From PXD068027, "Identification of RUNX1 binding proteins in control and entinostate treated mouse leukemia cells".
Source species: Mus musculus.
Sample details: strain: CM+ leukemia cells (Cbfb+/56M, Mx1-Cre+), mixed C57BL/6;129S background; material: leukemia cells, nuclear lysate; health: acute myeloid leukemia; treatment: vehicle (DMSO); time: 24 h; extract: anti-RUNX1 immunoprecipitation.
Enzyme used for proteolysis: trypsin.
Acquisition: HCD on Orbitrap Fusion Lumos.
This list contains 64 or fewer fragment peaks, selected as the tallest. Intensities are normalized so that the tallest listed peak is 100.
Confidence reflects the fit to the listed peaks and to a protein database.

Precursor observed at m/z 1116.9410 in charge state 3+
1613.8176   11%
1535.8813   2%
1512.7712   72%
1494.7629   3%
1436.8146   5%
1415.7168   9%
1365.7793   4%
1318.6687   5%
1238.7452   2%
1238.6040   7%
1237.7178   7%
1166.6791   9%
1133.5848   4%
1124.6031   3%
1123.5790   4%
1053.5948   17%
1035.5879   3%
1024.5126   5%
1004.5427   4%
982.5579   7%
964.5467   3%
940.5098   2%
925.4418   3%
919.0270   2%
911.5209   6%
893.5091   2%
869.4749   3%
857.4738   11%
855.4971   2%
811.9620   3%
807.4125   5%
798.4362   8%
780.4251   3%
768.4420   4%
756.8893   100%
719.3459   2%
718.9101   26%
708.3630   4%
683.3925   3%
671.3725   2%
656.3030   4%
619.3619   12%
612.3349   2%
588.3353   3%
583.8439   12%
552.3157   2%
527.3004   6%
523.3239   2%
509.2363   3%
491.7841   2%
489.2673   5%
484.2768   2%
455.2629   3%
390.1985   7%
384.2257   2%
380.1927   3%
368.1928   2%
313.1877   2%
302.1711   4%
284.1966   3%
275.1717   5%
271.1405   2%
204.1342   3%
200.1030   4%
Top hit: LGLAEQSVLAALAQAVSLTPPGQEFPTAVVDAGK (confident)
Modifications: none
Chemical formula: C150H246N38O48
Calculated mass: 3347.7977 Da
Matched intensity: 76%
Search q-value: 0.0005
Protein's organism: Mus musculus
Neutral mass: 3347.801 Da
Fragment ions:
* 200.1030 = int AQ
* 204.1342 = y2
* 271.1405 = int AQA
* 275.1717 = y3
* 284.1966 = b3
* 302.1711 = int SLT
* 313.1877 = int LAQ
* 380.1927 = int PPGQ
* 384.2257 = int ALAQ
* 390.1985 = y4
* 484.2768 = b5
* 489.2673 = y5
* 509.2363 = int PPGQE
* 588.3353 = y6
* 612.3349 = b6
* 656.3030 = int PPGQEF
* 708.3630 = y14^2+
* 756.8893 = y15^2+
* 780.4251 = b8-H2O
* 798.4362 = b8
* 807.4125 = y16^2+
* 857.4738 = y9
* 893.5091 = b9-H2O
* 911.5209 = b9
* 964.5467 = b10-H2O
* 982.5579 = b10
* 1004.5427 = y10
* 1035.5879 = b11-H2O
* 1053.5948 = b11
* 1133.5848 = y11
* 1166.6791 = b12
* 1237.7178 = b13
* 1318.6687 = y13
* 1365.7793 = b14
* 1415.7168 = y14
* 1436.8146 = b15
* 1494.7629 = y15-H2O
* 1512.7712 = y15
* 1535.8813 = b16
* 1613.8176 = y16